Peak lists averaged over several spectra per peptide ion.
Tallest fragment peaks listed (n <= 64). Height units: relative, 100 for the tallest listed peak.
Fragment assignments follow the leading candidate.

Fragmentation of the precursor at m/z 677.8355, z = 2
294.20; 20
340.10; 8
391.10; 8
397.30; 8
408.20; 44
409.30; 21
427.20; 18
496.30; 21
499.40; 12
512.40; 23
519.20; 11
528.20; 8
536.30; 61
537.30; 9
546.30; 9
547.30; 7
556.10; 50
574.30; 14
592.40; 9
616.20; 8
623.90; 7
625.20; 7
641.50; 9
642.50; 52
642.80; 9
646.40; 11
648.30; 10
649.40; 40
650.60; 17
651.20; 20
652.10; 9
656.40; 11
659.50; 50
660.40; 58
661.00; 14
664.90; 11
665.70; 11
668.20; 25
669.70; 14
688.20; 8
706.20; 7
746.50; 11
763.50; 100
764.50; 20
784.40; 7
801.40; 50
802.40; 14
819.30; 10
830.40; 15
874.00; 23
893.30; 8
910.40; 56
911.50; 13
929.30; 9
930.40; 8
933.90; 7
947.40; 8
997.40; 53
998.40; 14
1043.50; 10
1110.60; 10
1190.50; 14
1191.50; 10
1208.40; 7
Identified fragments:
- 763.50: y_6
- 536.30: y_4
- 910.40: y_7
- 997.40: y_8
- 556.10: y_9 2+
- 801.40: b_7-H2O
- 408.20: y_3
- 649.40: y_5
- 764.50: y_6 isotope
- 294.20: y_2
- 427.20: b_4-H2O
- 650.60: y_5 isotope
- 574.30: b_5-H2O
- 998.40: y_8 isotope
- 1190.50: b_10-H2O
- 911.50: y_7 isotope
- 499.40: y_8 2+
- 1043.50: b_9-H2O
- 819.30: b_7
- 1110.60: y_9
- 537.30: y_4 isotope
- 592.40: b_5
- 947.40: b_8
- 340.10: b_3-H2O
- 706.20: b_6
First choice: EDLSFNLQNFK (prob. 0.99)
Modified residues: none; Elemental formula: C61H91N15O20; Theoretical neutral mass: 1353.6565 Da; Bond coverage: 8 of 10; Protein: Pre-mRNA-splicing factor brr2 (brr2, Q9UT24); Position in protein: 566-576; Organism: Schizosaccharomyces pombe; Order taken from the database: E1-D2, F10-K11

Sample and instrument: Species of origin: Schizosaccharomyces pombe. For these spectra the fragmentation method was CID. Fragment masses are of low resolution, good to about 0.5 m/z.